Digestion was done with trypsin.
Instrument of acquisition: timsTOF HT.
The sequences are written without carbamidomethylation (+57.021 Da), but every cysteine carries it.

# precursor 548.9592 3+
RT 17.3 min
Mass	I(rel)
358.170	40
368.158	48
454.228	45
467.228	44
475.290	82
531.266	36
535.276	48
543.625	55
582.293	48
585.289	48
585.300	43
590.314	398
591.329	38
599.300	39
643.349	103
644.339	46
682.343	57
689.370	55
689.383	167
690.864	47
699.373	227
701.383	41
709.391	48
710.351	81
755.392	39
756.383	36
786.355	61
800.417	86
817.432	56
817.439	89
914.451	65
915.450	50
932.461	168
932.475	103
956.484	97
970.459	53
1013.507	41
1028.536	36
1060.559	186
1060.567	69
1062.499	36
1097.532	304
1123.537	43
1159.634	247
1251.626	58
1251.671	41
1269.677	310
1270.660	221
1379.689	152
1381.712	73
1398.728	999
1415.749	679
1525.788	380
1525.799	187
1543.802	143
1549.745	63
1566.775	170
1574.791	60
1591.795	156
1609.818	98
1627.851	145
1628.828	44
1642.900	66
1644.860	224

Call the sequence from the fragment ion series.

Precursor at m/z 548.9592 and 3+, hence neutral mass 1643.856 Da.

y series (read from the C-terminus; start 19.018, water plus a proton):
y? 475.290: +456.272 = a gap of unknown composition
y? 590.314: +115.024 = D
y? 689.383: +99.069 = V
y? 817.439: +128.056 = Q
y? 932.475: +115.036 = D
y? 1060.567: +128.092 = K
y? 1159.634: +99.067 = V
y? 1415.749: +256.115 = maybe Q + Q
y? 1543.802: +128.053 = Q
Mass difference, last y ion to MH+: 101.06 = T

b ions: N-terminus first, starting mass one proton (1.007):
b? 358.170: +357.163 = a gap of unknown composition
b? 585.300: +227.130 = possibly A + R, or L/I + N, or Q + V
b? 956.484: +371.184 = a gap of unknown composition

Joining the ladders at b 358.170 and y 1415.749: 128.05 = Q
Joining the ladders at b 358.170 and y 1159.634: 128.07 = Q

Reading, N- to C-terminus: TQQQVKDQVD(456.272 Da) (unresolved stretches are given as masses).

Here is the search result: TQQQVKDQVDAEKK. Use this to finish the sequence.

AEKK accounts for the 456.272 gap (calc. 456.270).
Total: 1643.848 Da calculated, 1643.856 Da from the precursor.

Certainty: 99%
Fragment assignments: b3 (358.170), y4 (475.290), b5 (585.300), y5 (590.314), y11++ (644.339), y6 (689.383), y12-H2O++ (699.373), y7-NH3 (800.417), y7 (817.439), y8-H2O (914.451), y8-NH3 (915.450), y8 (932.475), b8 (956.484), y9 (1060.567), y10 (1159.634), y11-H2O (1269.677), y11-NH3 (1270.660), y12-NH3 (1398.728), y12 (1415.749), y13-H2O (1525.799), y13 (1543.802), precursor (1644.860)